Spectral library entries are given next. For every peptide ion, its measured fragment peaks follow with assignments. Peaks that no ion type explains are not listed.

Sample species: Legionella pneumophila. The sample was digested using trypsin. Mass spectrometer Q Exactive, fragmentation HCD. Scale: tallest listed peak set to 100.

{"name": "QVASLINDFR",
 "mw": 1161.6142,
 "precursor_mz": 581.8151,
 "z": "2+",
 "mz_array": [101.071,120.081,131.082,141.066,143.118,158.092,159.076,171.113,173.128,175.119,183.113,199.180,200.139,201.123,210.124,211.108,227.175,228.134,254.150,272.160,281.160,282.145,299.171,305.161,322.187,368.193,369.176,386.203,437.214,481.277,482.261,534.230,551.257,572.809,594.361,647.314,664.341,777.425,823.431,846.447,864.457,917.484,918.467,935.494,1034.563],
 "intensity_array": [6,11,8,5,3,3,6,4,10,10,37,6,60,7,24,9,3,22,8,4,13,14,8,4,100,7,14,2,6,5,2,3,37,22,2,3,58,28,13,2,45,5,2,100,6],
 "annotation": ["a1","imm(F)","internal-AS-CO","internal-AS-H2O","internal-VA-CO","y1-NH3","internal-AS","internal-VA","internal-SL-CO","y1","internal-SL-H2O","internal-LI-CO","a2","internal-SL","b2-H2O","b2-NH3","internal-LI","b2","internal-ASL-H2O","internal-ASL","b3-H2O","b3-NH3","b3","y2-NH3","y2","b4-H2O","b4-NH3","b4","y3","b5-H2O","b5-NH3","y4-NH3","y4","precursor-H2O++","b6-H2O","y5-NH3","y5","y6","b8-H2O","y7-H2O","y7","y8-H2O","y8-NH3","y8","y9"]}
Certainty: very high

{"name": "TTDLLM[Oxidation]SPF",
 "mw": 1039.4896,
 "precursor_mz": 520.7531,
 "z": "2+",
 "mz_array": [120.081,166.086,175.108,185.092,203.102,263.139,300.119,318.129,330.166,332.160,342.202,348.158,350.171,403.219,413.203,431.214,479.196,516.303,526.287,544.298,760.354,778.365],
 "intensity_array": [25,23,20,19,13,100,7,13,3,8,4,4,22,4,4,8,8,3,5,8,3,3],
 "annotation": ["imm(F)","y1","a2","b2-H2O","b2","y2","b3-H2O","b3","internal-TDL","y3-H2O","internal-DLL","internal-LM[Oxidation]S","y3","a4","b4-H2O","b4","y4-H2O","a5","b5-H2O","b5","b7-H2O","b7"]}
Certainty: very high

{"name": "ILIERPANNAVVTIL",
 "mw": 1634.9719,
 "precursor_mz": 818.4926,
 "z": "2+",
 "mz_array": [171.149,173.128,183.113,187.144,197.128,199.144,199.180,201.123,215.139,227.175,243.134,245.186,282.181,285.155,296.197,300.191,314.207,340.259,346.233,427.290,445.302,468.220,469.302,511.293,512.319,538.297,546.811,587.342,587.832,596.346,625.403,645.880,687.399,696.404,793.492,907.538,1021.579,1075.589,1092.616,1163.688,1191.685,1262.757,1290.753,1363.807,1373.789,1391.801],
 "intensity_array": [2,3,9,33,2,3,22,9,32,33,2,22,18,2,10,3,2,5,6,2,3,2,2,24,2,6,100,2,4,32,15,5,16,12,3,5,6,3,44,10,46,12,32,2,22,13],
 "annotation": ["internal-VV-CO","internal-VT-CO","internal-VT-H2O","internal-TI-CO","internal-TI-H2O","internal-VV","a2","internal-VT","internal-TI","b2","internal-IE","y2","internal-VVT-H2O","internal-NAV","internal-VTI-H2O","internal-VVT","internal-VTI","b3","y3","y4-H2O","y4","internal-PANNA","b4","b9++","internal-LIER","b10-NH3++","b10++","b11-H2O++","b11-NH3++","b11++","b5","b12++","b13-H2O++","b13++","b7","b8","b9","b10-NH3","b10","a11","b11","a12","b12","a13","b13-H2O","b13"]}
Certainty: very high

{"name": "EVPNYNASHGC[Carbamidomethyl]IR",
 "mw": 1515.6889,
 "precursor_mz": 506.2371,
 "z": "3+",
 "mz_array": [102.055,110.072,136.076,158.092,175.119,184.108,186.087,201.123,211.108,212.103,229.118,250.118,278.113,288.203,321.660,349.150,365.176,375.166,392.156,400.694,430.199,448.233,457.717,463.197,489.209,530.735,539.248,560.246,587.264,587.756,596.269,636.282,642.314,644.796,647.278,711.334,729.346,800.383,897.401,914.425,1077.489,1191.535],
 "intensity_array": [8,15,19,2,11,11,2,100,11,44,13,13,12,3,10,2,3,9,3,4,22,5,7,2,6,2,23,5,2,10,27,7,24,25,2,2,28,21,2,20,16,3],
 "annotation": ["a1","imm(H)","imm(Y)","y1-NH3","y1","internal-PN-CO","internal-NA","a2","b2-H2O","internal-PN","b2","internal-NY-CO","internal-NY","y2","y5++","internal-YNA","y6++","internal-PNY","internal-NYN","y7++","y11+++","y3","y8++","internal-NYNA","internal-PNYN","y9-NH3++","y9++","internal-PNYNA","y10-H2O++","y10-NH3++","y10++","y11-NH3++","y5","y11++","internal-PNYNAS","y6-H2O","y6","y7","y8-NH3","y8","y9","y10"]}
Certainty: very high